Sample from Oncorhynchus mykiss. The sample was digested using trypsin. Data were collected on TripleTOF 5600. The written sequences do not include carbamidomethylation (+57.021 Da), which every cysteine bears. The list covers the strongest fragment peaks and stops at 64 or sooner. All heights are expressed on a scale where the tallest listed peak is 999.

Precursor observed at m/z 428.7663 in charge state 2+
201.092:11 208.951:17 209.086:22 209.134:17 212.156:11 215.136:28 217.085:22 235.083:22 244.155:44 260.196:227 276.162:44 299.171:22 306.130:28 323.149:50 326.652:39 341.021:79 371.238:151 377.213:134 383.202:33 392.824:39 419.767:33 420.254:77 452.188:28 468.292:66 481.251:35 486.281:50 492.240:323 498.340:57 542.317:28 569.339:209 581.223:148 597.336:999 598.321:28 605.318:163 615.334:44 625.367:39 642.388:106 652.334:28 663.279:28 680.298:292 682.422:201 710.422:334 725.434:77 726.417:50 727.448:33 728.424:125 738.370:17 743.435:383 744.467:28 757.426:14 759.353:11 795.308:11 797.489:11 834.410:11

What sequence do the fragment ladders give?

Precursor neutral mass is 855.518 Da (m/z 428.7663, charge state 2+).

We read the y series from the C-terminus, starting from water plus a proton (19.018):
y2 260.196: +241.178 = tentatively K + L/I, order unknown
y 642.388: +382.192 = a gap (residues unknown)
y 743.435: +101.047 = T
From the end of the y ladder to the whole peptide (MH+): 113.09 = L/I

b series, N-terminal residue first, counted from a proton (1.007):
b2 215.136: +214.129 = tentatively L/I + T, order unknown
b3 371.238: +156.102 = R
b4 468.292: +97.054 = P
b5 597.336: +129.044 = E
b6 710.422: +113.086 = L/I
The last b ion falls 128.09 short of MH+ minus water, which corresponds to K

Sequence matched: ITRPELK (theoretical mass 855.518 Da). Telling L from I takes more than these masses.

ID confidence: 95%
Assignments: 260.196 (y2); 642.388 (y5); 743.435 (y6); 215.136 (b2); 371.238 (b3); 468.292 (b4); 597.336 (b5); 299.171 (b5(2+)); 710.422 (b6); 625.367 (y5-NH3); 725.434 (y6-H2O); 726.417 (y6-NH3); 569.339 (a5); 682.422 (a6); 419.767 (prec-H2O(2+)); 420.254 (prec-NH3(2+)); 383.202 (int RPE)